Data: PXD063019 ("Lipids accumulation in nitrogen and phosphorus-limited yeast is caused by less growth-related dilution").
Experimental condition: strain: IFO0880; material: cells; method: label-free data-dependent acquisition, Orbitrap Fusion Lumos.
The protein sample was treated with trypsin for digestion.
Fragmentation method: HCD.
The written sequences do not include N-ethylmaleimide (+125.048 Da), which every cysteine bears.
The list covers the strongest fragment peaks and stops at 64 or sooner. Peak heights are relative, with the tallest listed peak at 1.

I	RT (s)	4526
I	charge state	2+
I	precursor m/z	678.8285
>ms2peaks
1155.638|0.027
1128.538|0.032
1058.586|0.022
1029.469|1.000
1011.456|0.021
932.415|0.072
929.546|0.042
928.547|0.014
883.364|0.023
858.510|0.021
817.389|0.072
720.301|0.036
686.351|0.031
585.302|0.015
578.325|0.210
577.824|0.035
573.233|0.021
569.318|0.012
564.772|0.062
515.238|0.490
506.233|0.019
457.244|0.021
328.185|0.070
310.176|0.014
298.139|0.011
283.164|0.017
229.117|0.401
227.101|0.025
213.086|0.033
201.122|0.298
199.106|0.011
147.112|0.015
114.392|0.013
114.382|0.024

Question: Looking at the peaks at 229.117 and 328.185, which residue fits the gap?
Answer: The step is 99.068; valine (V) has residue mass 99.068 and matches it.

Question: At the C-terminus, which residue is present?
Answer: K, lysine.

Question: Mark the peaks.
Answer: 147.11 is y_1; 201.12 is a_2; 213.09 is int PD; 229.12 is b_2; 310.18 is y_2; 328.19 is b_3; 457.24 is y_3; 506.23 is y_8-H2O²⁺; 515.24 is y_8²⁺; 564.77 is y_9²⁺; 573.23 is int PDMTQ; 585.30 is y_4; 686.35 is y_5; 720.30 is int PDMTQF; 817.39 is y_6; 932.42 is y_7; 1011.46 is y_8-H2O; 1029.47 is y_8; 1128.54 is y_9

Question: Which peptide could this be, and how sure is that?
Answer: DLVPDMTQFYK (near certain, 99%)

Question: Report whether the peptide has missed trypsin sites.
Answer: It has none.